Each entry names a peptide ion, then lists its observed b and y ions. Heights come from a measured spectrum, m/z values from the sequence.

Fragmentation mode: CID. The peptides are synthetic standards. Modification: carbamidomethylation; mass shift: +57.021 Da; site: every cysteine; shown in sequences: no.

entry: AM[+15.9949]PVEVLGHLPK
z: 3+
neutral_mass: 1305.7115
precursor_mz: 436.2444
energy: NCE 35
Mz: [147.113,219.080,244.166,247.658,276.169,316.133,332.711,357.250,382.245,415.201,446.766,475.742,494.309,496.300,532.284,544.827,551.330,580.810,618.344,643.312,664.414,756.396,763.482,813.417,892.525,1063.560]
rel_int: [1,6,1,1,1,1,1,1,1,3,1,1,1,1,1,100,2,1,1,1,1,1,1,1,1,1]
ion: ["y1+","b2+","y2+","y4++","y5++","b3+","y6++","y3+","y7++","b4+","y8++","b9++","y4+","y9++","b10++","y10++","y5+","b11++","y11++","b6+","y6+","b7+","y7+","b8+","y8+","b10+"]

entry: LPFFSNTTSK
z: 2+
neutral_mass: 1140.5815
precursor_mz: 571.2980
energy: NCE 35
Mz: [211.144,234.145,275.645,335.193,358.213,436.240,466.230,505.281,514.756,550.283,592.313,637.315,706.356,784.384,807.404,908.451,931.452,995.483,1028.505]
rel_int: [5,1,1,1,4,1,9,4,100,3,1,21,1,24,1,1,32,1,7]
ion: ["b2+","y2+","y5++","y3+","b3+","y4+","y8++","b4+","y9++","y5+","b5+","y6+","b6+","y7+","b7+","b8+","y8+","b9+","y9+"]

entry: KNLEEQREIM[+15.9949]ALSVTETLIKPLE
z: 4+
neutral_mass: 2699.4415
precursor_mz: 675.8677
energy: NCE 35
Mz: [243.140,243.145,261.145,300.163,300.192,343.177,356.229,356.734,358.197,380.872,407.258,453.563,485.272,486.292,491.257,514.262,520.268,522.303,553.291,571.837,586.973,599.376,614.314,615.353,629.988,644.322,653.699,663.670,671.895,679.840,701.365,707.414,712.460,736.382,739.059,739.400,742.373,779.898,780.931,781.758,782.414,813.508,820.109,829.433,837.473,851.803,858.123,879.956,898.474,942.551,944.478,995.002,1027.517,1043.598,1051.544,1108.086,1108.596,1140.601,1142.667,1172.133,1173.117,1220.659,1229.659,1229.699,1277.201,1287.636,1413.820]
rel_int: [2,2,5,2,2,1,3,3,23,1,4,3,3,32,2,8,5,4,4,3,13,100,6,4,6,6,6,26,1,2,43,2,17,19,23,53,4,13,3,49,26,17,20,29,2,90,9,17,3,5,22,35,1,3,18,47,47,1,1,3,2,1,1,1,1,1,1]
ion: ["b4++","b2+","y2+","b7+++","y5++","b8+++","b3+","y6++","y3+","b9+++","y7++","b11+++","b4+","y4+","b12+++","b8++","b13+++","y9++","b14+++","y10++","b15+++","y5+","b5+","y11++","b16+++","b10++","y17+++","b17+++","y12++","b11++","b18+++","y13++","y6+","b12++","b19+++","y19+++","b6+","b13++","y14++","b20+++","y20+++","y7+","y21+++","b14++","y15++","b22+++","y22+++","b15++","b7+","y8+","b16++","b17++","b8+","y9+","b18++","b19++","y19++","b9+","y10+","b20++","y20++","b21++","y21++","y11+","b22++","b10+","y13+"]

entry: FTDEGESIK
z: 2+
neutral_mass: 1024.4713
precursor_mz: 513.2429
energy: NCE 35
Mz: [147.113,249.123,260.197,347.229,364.150,389.185,439.709,476.271,493.193,533.293,550.214,662.336,679.257,766.289,777.362,878.410,879.373]
rel_int: [1,22,1,6,4,1,3,2,7,17,1,12,2,1,100,16,8]
ion: ["y1+","b2+","y2+","y3+","b3+","y7++","y8++","y4+","b4+","y5+","b5+","y6+","b6+","b7+","y7+","y8+","b8+"]

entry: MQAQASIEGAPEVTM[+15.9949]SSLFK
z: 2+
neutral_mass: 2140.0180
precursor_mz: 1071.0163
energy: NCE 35
Mz: [331.143,407.265,459.202,494.297,530.239,581.329,613.310,617.271,706.342,728.365,730.355,762.884,806.400,829.412,859.398,905.948,916.419,928.481,941.467,987.456,1005.496,1057.523,1084.509,1154.576,1213.552,1225.613,1282.635,1312.620,1411.677,1413.668,1524.761,1560.703,1611.793,1647.735,1682.831,1734.767,1810.889,1847.851,1881.926,1994.920]
rel_int: [1,1,2,1,3,2,1,1,1,5,5,1,1,11,7,4,3,4,6,26,1,1,1,100,1,10,38,6,36,2,9,1,10,1,6,1,1,1,1,1]
ion: ["b3+","y3+","b4+","y4+","b5+","y5+","y11++","b6+","y13++","y6+","b7+","y14++","y15++","y7+","b8+","y17++","b9+","y8+","y18++","b10+","y19++","y9+","b11+","y10+","b12+","y11+","y12+","b13+","y13+","b14+","y14+","b15+","y15+","b16+","y16+","b17+","y17+","b18+","y18+","b19+"]

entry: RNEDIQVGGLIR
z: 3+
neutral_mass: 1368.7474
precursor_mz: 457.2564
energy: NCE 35
Mz: [136.079,175.119,201.147,229.658,258.114,258.169,271.151,288.203,307.703,314.656,371.732,378.685,400.194,401.287,428.220,428.274,458.309,485.241,515.221,515.330,541.783,550.309,598.325,607.330,614.398,628.305,742.457,756.363,855.432,855.541,912.453,969.475]
rel_int: [5,6,1,1,2,2,3,6,23,15,18,41,4,4,74,74,1,3,100,100,5,1,3,1,37,19,5,28,1,1,1,1]
ion: ["b2++","y1+","y3++","y4++","b4++","y5++","b2+","y2+","y6++","b5++","y7++","b6++","b3+","y3+","b7++","y8++","y4+","b9++","b4+","y5+","b10++","y10++","b11++","y11++","y6+","b5+","y7+","b6+","b7+","y8+","b8+","b9+"]

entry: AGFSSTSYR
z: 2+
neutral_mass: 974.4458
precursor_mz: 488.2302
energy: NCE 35
Mz: [175.119,263.635,276.134,307.151,338.182,350.667,363.166,424.201,425.214,450.198,452.712,526.262,551.246,613.294,638.278,700.326,801.341,847.394,904.416]
rel_int: [5,1,24,1,12,1,30,80,34,15,6,48,6,74,4,100,3,9,5]
ion: ["y1+","y4++","b3+","y5++","y2+","y6++","b4+","y7++","y3+","b5+","y8++","y4+","b6+","y5+","b7+","y6+","b8+","y7+","y8+"]

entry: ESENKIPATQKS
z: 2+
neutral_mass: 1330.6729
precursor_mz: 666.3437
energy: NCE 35
Mz: [234.145,316.174,362.203,460.167,463.251,485.746,493.785,534.288,549.775,558.306,588.262,601.822,613.822,631.341,701.346,744.425,869.436,872.520,970.484,986.563,1098.543,1115.605]
rel_int: [3,1,3,1,7,1,4,1,2,11,14,19,26,100,46,18,6,2,4,7,10,1]
ion: ["y2+","y6++","y3+","b4+","y4+","b9++","y9++","y5+","b10++","y10++","b5+","y11++","b11++","y6+","b6+","y7+","b8+","y8+","b9+","y9+","b10+","y10+"]

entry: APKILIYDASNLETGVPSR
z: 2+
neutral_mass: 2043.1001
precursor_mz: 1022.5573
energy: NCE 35
Mz: [297.192,359.204,410.276,458.272,493.289,515.294,523.360,530.275,565.794,616.341,623.307,636.444,650.369,704.839,745.384,761.381,765.414,793.925,799.508,817.923,858.468,874.465,914.535,935.501,972.511,985.572,987.039,1059.543,1072.604,1130.580,1186.647,1245.607,1299.731,1408.670,1428.773,1521.754,1529.821,1586.842,1634.838,1685.911,1747.922,1782.964]
rel_int: [1,49,10,3,1,13,13,1,1,27,1,42,1,1,18,2,2,1,26,6,12,1,26,4,18,31,23,27,13,30,10,38,17,71,18,32,13,7,27,100,10,1]
ion: ["b3+","y3+","b4+","y4+","b9++","y5+","b5+","y10++","y11++","y6+","y12++","b6+","b12++","y13++","y7+","y14++","b14++","b15++","b7+","y15++","y8+","y16++","b8+","b18++","y9+","b9+","y18++","y10+","b10+","y11+","b11+","y12+","b12+","y13+","b13+","y14+","b14+","b15+","y15+","b16+","y16+","b17+"]

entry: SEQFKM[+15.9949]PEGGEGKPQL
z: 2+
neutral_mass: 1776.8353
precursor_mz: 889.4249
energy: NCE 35
Mz: [260.160,345.140,357.213,393.211,485.308,492.209,497.221,506.259,525.732,542.330,554.242,579.777,618.764,620.304,643.824,647.274,671.372,711.322,717.358,728.394,767.339,781.388,785.415,823.878,864.392,914.458,993.435,1011.511,1050.456,1107.478,1158.546,1236.520,1286.641,1293.542,1421.637,1433.709,1518.689,1561.768,1690.811]
rel_int: [1,8,34,1,16,21,1,1,2,15,1,1,1,11,6,1,4,3,15,7,42,15,24,13,2,2,16,100,3,2,33,20,8,2,54,3,1,1,1]
ion: ["y2+","b3+","y3+","y8++","y4+","b4+","b8++","y10++","b9++","y5+","b10++","y11++","b11++","b5+","y12++","b12++","y6+","b13++","y13++","y7+","b6+","y14++","y8+","b15++","b7+","y9+","b8+","y10+","b9+","b10+","y11+","b11+","y12+","b12+","b13+","y13+","b14+","y14+","y15+"]